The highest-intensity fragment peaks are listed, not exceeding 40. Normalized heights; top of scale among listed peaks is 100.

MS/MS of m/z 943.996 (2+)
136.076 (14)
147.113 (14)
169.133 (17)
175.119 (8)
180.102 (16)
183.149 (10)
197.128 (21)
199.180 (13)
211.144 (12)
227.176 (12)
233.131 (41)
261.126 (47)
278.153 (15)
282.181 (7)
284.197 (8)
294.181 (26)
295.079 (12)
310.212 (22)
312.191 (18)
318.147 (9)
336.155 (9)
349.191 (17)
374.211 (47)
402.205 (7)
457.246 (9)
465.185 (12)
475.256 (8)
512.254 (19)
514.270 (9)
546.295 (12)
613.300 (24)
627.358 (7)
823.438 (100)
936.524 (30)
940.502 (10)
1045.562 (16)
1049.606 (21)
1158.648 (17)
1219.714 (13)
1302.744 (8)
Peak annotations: immonium Y at 136.076, y1+ at 147.113, int(LP-CO) at 183.149, b2-CH4SO+ at 197.128, int(LL-CO) at 199.180, int(LP) at 211.144, int(LL) at 227.176, a2+ at 233.131, b2+ at 261.126, y2+ at 278.153, int(GLL) at 284.197, int(PLT-H2O) at 294.181, int(M[Dioxidation]M) at 295.079, b3-CH4SO+ at 310.212, int(PLT) at 312.191, int(TYA-H2O) at 318.147, int(TYA) at 336.155, y3+ at 349.191, b3+ at 374.211, int(LM[Dioxidation]MG) at 465.185, int(PLTY) at 475.256, y4+ at 512.254, int(PLTYA) at 546.295, y5+ at 613.300, y7+ at 823.438, y8+ at 936.524, y9+ at 1049.606, y11+ at 1219.714
Candidate: M[Oxidation]LLM[Dioxidation]MGLLLPLTYAMK
Estimated confidence: 0.90
PTMs: oxidation on M1 and dioxidation on M4; Elemental formula: C85H147N17O22S4; Theoretical neutral mass: 1885.9789 Da; Intensity explained: 82%; Protein match: Cytochrome c1, heme protein, mitochondrial (Cyc1, Q9D0M3); Residues: 292-307; Species: Mus musculus; Order not shown by the fragments: M1-L2, M4-M5, G6-L7, P10-L11

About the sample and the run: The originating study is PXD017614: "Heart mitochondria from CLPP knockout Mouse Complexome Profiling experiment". This sample is of Mus musculus origin. Experimental condition: material: heart mitochondria; extract: digitonin, BN-PAGE gel slices. Enzyme used for proteolysis: trypsin. Instrument: Q Exactive. Fragment peaks have been charge-reduced to 1+ wherever their charge could be determined.